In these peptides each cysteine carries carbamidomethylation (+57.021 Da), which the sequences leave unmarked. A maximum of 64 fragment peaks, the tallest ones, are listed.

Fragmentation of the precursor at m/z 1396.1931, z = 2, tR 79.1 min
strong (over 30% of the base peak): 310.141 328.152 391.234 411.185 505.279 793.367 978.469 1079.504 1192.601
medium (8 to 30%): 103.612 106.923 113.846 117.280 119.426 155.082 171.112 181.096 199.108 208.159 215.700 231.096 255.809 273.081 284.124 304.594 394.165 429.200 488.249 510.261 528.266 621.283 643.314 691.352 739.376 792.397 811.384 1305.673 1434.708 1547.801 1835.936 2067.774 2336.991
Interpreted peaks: [(391.23, "y3"), (505.28, "y4"), (691.35, "y5"), (792.40, "y6"), (978.47, "y8"), (1079.50, "y9"), (1192.60, "y10"), (1305.67, "y11"), (1434.71, "y12"), (1547.80, "y13"), (488.25, "y4-17"), (155.08, "b2-18"), (284.12, "b3-18"), (811.38, "b8-18"), (171.11, "internal-PT-28"), (181.10, "internal-PT-18"), (199.11, "internal-PT"), (231.10, "internal-TE"), (528.27, "internal-PTETV")]
Likeliest peptide: ATEPTETVQTWIELLTGETWNPFK
Match confidence: 90%
Alternatives: none
Modified residues: none | Chemical formula: C128H191N29O41 | Intensity explained: 53% | Bonds covered: 10 of 23 | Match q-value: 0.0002 | Protein: Golgi phosphoprotein 3-like (GOLPH3L, Q9H4A5) | Position in protein: 128-151 | Protein's organism: Homo sapiens | Observed mass: 2790.372 Da

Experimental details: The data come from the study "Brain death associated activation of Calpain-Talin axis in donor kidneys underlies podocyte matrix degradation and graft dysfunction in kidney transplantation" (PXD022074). The sample under study is from Homo sapiens. The protease here was trypsin. Source instrument: Q Exactive HF.